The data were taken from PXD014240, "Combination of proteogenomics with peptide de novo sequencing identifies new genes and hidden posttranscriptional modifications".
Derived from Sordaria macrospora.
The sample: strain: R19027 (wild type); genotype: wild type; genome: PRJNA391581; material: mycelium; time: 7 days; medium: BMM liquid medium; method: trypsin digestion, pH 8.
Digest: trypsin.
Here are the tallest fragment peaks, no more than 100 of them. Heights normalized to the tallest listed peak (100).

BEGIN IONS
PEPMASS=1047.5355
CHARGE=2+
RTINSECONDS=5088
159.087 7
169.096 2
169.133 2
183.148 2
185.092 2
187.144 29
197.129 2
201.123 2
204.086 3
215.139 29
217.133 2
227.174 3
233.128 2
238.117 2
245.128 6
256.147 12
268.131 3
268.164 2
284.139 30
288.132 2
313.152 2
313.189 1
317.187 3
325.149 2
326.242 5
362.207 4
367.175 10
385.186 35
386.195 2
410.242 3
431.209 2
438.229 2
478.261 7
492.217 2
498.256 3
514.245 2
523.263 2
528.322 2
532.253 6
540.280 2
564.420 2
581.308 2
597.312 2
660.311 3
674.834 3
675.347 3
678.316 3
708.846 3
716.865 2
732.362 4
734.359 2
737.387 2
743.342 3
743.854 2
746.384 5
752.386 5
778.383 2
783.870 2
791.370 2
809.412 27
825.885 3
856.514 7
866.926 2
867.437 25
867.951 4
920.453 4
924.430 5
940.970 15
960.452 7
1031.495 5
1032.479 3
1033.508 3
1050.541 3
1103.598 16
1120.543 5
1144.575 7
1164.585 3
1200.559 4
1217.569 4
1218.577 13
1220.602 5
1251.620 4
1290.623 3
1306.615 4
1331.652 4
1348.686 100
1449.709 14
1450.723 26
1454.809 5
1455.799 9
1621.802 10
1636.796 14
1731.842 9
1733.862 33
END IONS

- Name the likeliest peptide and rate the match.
  TIFPWTPSNLQGPEHASVL
Est. probability: 99%
Other contenders: none close

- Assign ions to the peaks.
  immonium W at 159.09, a(2) at 187.14, b(2)-H2O at 197.13, b(2) at 215.14, b(3) at 362.21, int. PWT-H2O at 367.18, int. PWT at 385.19, int. FPWT at 532.25, y(13)^2+ at 674.83, y(14)-NH3^2+ at 716.87, b(6) at 746.38, y(7) at 752.39, y(8) at 809.41, y(16)^2+ at 866.93, y(9)-NH3 at 920.45, y(10)-NH3 at 1033.51, y(10) at 1050.54, y(11) at 1164.59, y(12) at 1251.62, y(13)-NH3 at 1331.65, y(13) at 1348.69, y(14) at 1449.71